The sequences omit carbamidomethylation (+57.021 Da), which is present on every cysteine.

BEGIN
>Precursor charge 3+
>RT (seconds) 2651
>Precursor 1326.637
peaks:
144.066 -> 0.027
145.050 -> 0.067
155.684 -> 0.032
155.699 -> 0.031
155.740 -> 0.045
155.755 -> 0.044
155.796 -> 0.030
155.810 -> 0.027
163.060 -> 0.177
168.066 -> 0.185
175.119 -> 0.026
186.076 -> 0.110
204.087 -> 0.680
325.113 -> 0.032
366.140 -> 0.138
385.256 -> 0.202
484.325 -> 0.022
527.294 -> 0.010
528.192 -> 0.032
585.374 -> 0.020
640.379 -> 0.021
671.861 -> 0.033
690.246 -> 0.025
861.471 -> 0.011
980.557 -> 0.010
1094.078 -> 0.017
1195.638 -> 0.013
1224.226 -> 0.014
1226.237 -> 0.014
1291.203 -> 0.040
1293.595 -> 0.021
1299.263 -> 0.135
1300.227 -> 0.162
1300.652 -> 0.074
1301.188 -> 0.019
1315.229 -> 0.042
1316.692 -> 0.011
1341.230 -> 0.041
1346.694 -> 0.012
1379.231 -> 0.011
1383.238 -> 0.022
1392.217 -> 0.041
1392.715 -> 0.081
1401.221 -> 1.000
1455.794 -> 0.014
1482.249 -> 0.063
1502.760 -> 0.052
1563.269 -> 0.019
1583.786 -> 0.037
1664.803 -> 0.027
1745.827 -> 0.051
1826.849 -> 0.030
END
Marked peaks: no assignments
Peptide: no reliable match
Observed mass: 3976.889 Da

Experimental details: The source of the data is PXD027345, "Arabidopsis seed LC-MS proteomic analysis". The sample under study is from Arabidopsis thaliana. The study follows total protein levels in Arabidopsis seeds at five physiological stages of germination: dry seed and 6, 26, 48 and 72 hours after imbibition, each in three biological replicates. The proteome was compared with total and polysome-associated mRNA from the same extracts to test whether changes in polysome association precede changes in protein abundance. Enzyme: trypsin. Setup: Q Exactive HF, HCD.